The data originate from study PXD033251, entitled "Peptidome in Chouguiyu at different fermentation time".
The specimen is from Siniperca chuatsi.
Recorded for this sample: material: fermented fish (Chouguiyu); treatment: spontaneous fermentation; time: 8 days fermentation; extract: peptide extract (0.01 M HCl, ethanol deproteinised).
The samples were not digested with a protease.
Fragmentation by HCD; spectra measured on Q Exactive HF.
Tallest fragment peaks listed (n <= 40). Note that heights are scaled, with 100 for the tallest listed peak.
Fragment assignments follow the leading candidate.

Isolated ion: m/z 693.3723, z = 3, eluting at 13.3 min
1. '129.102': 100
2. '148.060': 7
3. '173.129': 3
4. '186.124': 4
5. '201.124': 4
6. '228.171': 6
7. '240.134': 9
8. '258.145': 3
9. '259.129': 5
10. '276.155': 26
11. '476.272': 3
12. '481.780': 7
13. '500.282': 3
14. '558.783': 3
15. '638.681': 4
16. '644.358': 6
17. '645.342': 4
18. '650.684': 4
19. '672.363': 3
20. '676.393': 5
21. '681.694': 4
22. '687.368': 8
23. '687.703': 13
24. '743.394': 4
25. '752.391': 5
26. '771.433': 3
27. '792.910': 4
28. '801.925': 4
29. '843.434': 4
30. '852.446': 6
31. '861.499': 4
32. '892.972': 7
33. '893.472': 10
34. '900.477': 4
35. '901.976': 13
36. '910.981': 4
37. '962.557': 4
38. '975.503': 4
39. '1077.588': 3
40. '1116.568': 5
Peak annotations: 148.06 (y1+), 276.16 (y2+), 476.27 (y4+), 676.39 (y6+), 861.50 (y8+), 962.56 (y9+), 481.78 (y9++), 1077.59 (y10+), 910.98 (y18++), 975.50 (y19++), 258.15 (b2+), 500.28 (b5+), 672.36 (b7+), 771.43 (b8+), 900.48 (b9+), 1116.57 (b11+), 558.78 (b11++), 752.39 (b15++), 801.93 (b16++), 852.45 (b17++), 901.98 (b18++), 259.13 (y2-NH3+), 645.34 (y12-H2O++), 240.13 (b2-H2O+), 743.39 (b15-H2O++), 792.91 (b16-H2O++), 843.43 (b17-H2O++), 892.97 (b18-H2O++), 893.47 (b18-NH3++), 687.37 (p-H2O+++), 687.70 (p-NH3+++), 173.13 (internal-TV-CO), 186.12 (internal-GK), 201.12 (internal-TV), 228.17 (internal-VK)
Sequences that fit:
- KEGGKATVETDTGKTVTVKE (firm, 99%)
Mass error: +2.3 ppm
Backbone bonds with an ion: 15 of 19
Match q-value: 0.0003
Order not shown by the fragments: G3-K5, A6-T7, G13-K14